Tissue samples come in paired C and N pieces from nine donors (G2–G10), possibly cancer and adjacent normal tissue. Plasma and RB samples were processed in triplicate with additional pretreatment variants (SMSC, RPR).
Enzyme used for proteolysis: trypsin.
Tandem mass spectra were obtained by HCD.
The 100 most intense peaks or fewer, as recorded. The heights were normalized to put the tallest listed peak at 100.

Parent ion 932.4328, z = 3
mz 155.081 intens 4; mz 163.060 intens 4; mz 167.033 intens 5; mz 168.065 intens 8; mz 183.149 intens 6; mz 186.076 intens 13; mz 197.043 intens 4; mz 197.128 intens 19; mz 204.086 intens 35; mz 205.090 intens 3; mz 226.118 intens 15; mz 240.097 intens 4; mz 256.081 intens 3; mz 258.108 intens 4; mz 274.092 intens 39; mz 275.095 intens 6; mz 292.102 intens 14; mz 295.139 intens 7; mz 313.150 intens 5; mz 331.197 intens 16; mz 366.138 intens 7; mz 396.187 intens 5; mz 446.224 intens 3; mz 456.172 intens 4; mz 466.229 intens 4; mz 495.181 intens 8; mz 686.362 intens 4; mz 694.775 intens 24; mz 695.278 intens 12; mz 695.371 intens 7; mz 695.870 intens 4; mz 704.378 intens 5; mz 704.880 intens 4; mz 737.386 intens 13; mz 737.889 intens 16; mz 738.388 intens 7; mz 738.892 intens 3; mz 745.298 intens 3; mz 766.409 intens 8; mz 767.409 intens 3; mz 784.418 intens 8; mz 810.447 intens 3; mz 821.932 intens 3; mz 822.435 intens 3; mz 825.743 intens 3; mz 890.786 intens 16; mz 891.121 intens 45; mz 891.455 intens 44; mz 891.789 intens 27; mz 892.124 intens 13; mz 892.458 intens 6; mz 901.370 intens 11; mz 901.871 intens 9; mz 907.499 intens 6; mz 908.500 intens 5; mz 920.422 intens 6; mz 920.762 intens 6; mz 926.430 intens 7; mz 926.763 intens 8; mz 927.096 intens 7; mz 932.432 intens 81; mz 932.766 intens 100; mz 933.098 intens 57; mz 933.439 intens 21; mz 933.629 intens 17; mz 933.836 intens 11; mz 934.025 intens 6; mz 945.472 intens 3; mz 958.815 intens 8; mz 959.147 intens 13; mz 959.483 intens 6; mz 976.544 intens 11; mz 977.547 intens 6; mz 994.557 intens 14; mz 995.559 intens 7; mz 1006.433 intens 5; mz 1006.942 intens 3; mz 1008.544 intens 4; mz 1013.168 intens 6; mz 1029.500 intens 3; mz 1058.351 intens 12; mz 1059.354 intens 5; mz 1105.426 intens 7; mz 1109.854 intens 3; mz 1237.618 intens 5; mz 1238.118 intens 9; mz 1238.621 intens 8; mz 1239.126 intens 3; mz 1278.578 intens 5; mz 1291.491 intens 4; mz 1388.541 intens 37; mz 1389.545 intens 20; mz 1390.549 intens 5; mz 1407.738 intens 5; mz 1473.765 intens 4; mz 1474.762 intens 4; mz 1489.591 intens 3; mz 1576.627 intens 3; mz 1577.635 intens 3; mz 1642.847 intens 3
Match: EQSTKPIPLPQSTPGEGDNDEEDPSK (confidence 0.99)
Molecular formula: C116H183N31O49; Calculated mass: 2794.2781 Da; Precursor error: -0.5 ppm; Intensity explained: 49%; Bond coverage: 10 of 25; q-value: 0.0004
Labelled peaks:
b2-18: 240.10
b2: 258.11
internal PQS-18: 295.14
internal PQS: 313.15
y3: 331.20
y4: 446.22
internal PGEGD: 456.17
y13^2: 694.78
y13^2 iso1: 695.28
b13-18^2: 695.37
b13-18^2 iso1: 695.87
b13^2: 704.38
b13^2 iso1: 704.88
y14^2: 745.30
b7-18: 766.41
b7-18 iso1: 767.41
b7: 784.42
y17^2: 901.37
y17^2 iso1: 901.87
p-18^3: 926.43
p-18^3 iso1: 926.76
p-18^3 iso2: 927.10
p^3: 932.43
p^3 iso1: 932.77
p^3 iso2: 933.10
p^3 iso3: 933.44
b9-18: 976.54
b9-18 iso1: 977.55
b9: 994.56
b9 iso1: 995.56
y19^2: 1006.43
y19^2 iso1: 1006.94
y10: 1105.43
y12: 1291.49
y13: 1388.54
y13 iso1: 1389.55
y13 iso2: 1390.55
b13: 1407.74
y14: 1489.59
y15: 1576.63
y15 iso1: 1577.64